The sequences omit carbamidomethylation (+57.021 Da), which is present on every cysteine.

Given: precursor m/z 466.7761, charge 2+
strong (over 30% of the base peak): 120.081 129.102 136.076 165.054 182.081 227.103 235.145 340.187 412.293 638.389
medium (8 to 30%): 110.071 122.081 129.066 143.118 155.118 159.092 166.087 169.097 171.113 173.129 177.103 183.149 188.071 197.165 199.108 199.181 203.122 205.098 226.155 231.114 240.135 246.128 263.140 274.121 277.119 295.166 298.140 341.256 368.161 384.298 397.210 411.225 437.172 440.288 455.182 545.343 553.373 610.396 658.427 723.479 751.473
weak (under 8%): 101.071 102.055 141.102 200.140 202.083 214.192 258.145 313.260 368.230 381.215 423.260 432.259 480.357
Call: KIVAPELY
How sure: 0.98
Modifications: none
Formula: C45H73N9O12
Precursor mass error: -0.2 ppm
Explained intensity: 36%
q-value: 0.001
Source protein: Probable electron transfer flavoprotein subunit alpha, mitochondrial (F27D4.1, Q93615)
Position in protein: 269-276
Measured neutral mass: 931.538 Da
Cleavage: one end was not made by the enzyme
Peak labels: y1 (182.081); immonium Y (136.076); b6 (638.389); b4 (412.293); int. PEL (340.187); int. APE (298.140); y2 (295.166); a4 (384.298); int. APEL (411.225); b3 (341.256); int. VAPE (397.210); a6 (610.396); b7 (751.473); a7 (723.479); a2 (214.192); a3 (313.260); immonium E (102.055)

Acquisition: In terms of species, the sample is from Caenorhabditis elegans. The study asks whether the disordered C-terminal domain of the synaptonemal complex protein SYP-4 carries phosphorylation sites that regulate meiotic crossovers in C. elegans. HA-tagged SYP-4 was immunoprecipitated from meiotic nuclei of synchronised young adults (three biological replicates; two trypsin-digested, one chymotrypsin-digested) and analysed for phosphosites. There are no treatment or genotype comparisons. Conditions of this sample: strain: syp-4::ha(ie29); gfp::cosa-1(meIs8); genotype: HA-tagged SYP-4, GFP-tagged COSA-1; material: meiotic nuclei from germline; time: young adult (48 hours after L1); medium: peptone-enriched nematode growth medium with E. coli OP50; treatment: bait: anti-HA antibody (SYP-4::HA); extract: anti-HA immunoprecipitation, in-gel digestion. Enzyme used for proteolysis: chymotrypsin.